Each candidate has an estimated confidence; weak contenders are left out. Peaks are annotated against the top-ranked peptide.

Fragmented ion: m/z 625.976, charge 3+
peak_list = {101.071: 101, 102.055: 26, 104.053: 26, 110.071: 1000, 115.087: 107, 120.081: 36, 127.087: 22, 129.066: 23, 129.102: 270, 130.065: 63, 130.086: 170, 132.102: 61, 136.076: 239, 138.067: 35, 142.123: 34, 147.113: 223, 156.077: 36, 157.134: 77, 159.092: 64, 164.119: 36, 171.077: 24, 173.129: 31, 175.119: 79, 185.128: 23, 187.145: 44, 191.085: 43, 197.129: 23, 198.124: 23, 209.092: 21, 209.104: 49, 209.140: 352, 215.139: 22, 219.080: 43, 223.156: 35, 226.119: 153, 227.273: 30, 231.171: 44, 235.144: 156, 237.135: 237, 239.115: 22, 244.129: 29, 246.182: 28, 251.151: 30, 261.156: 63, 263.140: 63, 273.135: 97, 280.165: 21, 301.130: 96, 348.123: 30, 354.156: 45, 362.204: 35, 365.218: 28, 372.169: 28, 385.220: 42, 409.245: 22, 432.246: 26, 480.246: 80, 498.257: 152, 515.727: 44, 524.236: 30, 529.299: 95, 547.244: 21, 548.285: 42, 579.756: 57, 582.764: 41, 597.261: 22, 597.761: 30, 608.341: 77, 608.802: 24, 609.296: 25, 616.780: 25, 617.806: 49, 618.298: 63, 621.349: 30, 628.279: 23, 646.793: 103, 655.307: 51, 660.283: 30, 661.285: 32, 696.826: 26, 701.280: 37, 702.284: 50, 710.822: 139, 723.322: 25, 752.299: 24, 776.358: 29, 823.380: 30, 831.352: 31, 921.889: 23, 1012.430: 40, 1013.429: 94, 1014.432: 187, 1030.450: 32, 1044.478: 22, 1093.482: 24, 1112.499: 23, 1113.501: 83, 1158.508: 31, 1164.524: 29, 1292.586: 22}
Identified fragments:
101.071,imm Q
102.055,imm E
110.071,imm H
132.102,y1
136.076,imm Y
231.171,y2
235.144,a2
263.140,b2
547.244,b10++
582.764,b11++
646.793,b12++
710.822,b13++
823.380,b15++
1093.482,b10
1164.524,b11
1292.586,b12
Putative IDs:
  VYAGNEHNHAAQQPQVL (confidence 0.80)

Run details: Digested with trypsin. The fragments were produced by HCD.